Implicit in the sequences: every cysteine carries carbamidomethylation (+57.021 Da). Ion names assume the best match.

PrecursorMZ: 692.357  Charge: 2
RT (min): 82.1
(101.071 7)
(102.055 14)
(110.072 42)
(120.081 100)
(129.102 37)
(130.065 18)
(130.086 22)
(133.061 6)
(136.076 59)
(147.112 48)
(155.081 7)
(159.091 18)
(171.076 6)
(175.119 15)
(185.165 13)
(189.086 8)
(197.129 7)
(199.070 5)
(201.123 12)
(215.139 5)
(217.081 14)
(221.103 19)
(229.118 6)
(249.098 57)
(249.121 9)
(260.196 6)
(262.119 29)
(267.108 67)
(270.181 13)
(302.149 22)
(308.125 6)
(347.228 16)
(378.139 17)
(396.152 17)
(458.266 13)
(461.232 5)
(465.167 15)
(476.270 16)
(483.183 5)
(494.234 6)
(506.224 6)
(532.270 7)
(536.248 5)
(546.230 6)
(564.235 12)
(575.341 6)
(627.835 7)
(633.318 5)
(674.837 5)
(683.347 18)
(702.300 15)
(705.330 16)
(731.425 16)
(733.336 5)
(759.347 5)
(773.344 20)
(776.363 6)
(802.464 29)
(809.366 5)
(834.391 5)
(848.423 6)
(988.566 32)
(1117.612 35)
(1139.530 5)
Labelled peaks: 102.055 = a1; 110.072 = imm H; 129.102 = y1-H2O; 130.086 = y1-NH3; 147.112 = y1; 189.086 = internal-ES-CO; 199.070 = internal-ES-H2O; 201.123 = internal-SL; 217.081 = internal-ES; 229.118 = internal-VE; 249.098 = b2-H2O; 260.196 = y2; 267.108 = b2; 347.228 = y3; 378.139 = b3-H2O; 396.152 = b3; 465.167 = b4-H2O; 476.270 = y4; 483.183 = b4; 564.235 = b5-H2O; 575.341 = y5; 627.835 = y12(2+); 683.347 = parent-H2O(2+); 731.425 = y7; 802.464 = y8; 988.566 = y10; 1117.612 = y11
Proposed peptides:
1. EHESVAGVVESLK (very high, 99%)
Modified residues: none; Chemical formula: C59H98N16O22; Theoretical neutral mass: 1382.7042 Da; Matched intensity: 54%; Bond coverage: 11 of 12; Source protein: Isocitrate dehydrogenase [NAD] subunit gamma, mitochondrial (IDH3G, P51553); Position in protein: 178-190; Organism: Homo sapiens

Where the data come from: Derived from Homo sapiens. The sample: strain: K562; treatment: none (nuclear proteome); extract: nuclear extract, FASP digest; method: label-free, SAX fractionation; fraction: SAX pH 6. The fragmentation method was HCD.